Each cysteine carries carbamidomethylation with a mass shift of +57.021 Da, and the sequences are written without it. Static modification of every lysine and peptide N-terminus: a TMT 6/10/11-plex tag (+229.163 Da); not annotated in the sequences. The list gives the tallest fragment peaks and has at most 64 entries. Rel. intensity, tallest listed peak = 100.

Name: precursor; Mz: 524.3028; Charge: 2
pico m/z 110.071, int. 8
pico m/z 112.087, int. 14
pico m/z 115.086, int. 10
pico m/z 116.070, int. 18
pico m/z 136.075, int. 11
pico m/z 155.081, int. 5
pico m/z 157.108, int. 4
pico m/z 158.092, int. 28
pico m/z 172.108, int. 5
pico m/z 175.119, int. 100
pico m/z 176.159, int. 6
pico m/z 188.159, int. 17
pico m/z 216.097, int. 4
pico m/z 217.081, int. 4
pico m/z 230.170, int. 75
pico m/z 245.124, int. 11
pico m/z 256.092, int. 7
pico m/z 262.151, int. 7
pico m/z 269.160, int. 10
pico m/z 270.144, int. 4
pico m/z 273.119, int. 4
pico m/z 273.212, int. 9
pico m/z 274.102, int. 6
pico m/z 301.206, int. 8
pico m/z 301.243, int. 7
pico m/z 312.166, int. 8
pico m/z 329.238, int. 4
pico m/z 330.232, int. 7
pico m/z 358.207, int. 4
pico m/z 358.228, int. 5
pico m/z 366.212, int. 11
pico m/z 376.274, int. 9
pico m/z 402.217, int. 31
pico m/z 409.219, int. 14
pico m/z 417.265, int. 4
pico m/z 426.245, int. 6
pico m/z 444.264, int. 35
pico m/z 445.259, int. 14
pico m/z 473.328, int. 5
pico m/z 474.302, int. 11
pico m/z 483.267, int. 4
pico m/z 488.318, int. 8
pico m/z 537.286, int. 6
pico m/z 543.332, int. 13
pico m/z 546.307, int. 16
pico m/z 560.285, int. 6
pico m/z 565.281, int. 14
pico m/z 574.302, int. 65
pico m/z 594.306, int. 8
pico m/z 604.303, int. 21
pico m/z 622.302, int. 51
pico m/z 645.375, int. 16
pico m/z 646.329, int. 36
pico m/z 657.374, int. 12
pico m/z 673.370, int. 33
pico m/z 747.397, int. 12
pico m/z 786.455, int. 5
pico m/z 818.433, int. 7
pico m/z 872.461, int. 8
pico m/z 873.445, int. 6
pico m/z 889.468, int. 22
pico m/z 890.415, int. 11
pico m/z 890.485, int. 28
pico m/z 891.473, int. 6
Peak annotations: imm(R-NH3) = 112.087, y_1-H2O = 157.108, y_1-NH3 = 158.092, y_1 = 175.119, whole tag = 230.170, y_2-NH3 = 245.124, internal GSE-H2O = 256.092, y_2 = 262.151, a_1 = 273.212, internal GSE = 274.102, b_1 = 301.206, a_2 = 330.232, y_3-NH3 = 358.207, b_2 = 358.228, a_3 = 417.265, b_3 = 445.259, y_4 = 474.302, a_4 = 546.307, b_4 = 574.302, a_5 = 645.375, b_5 = 673.370, y_7 = 747.397, b_6 = 786.455
Candidate peptides: {"AGSEVISR": "99%"}
Modified residues: only the fixed ones
Chemical formula: C41[13C]4H79N12[15N]O15
Calculated mass: 1046.5923 Da
Share of listed intensity explained: 48%
Cleavages seen: 7 of 7
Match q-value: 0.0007
Residues whose order the peaks leave open: none

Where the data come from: This one is from Homo sapiens. Recorded for this sample: strain: KKU-100; material: biliary tract cancer cells; extract: whole proteome. Protein cleavage by trypsin. Tandem mass spectra were obtained on Q Exactive.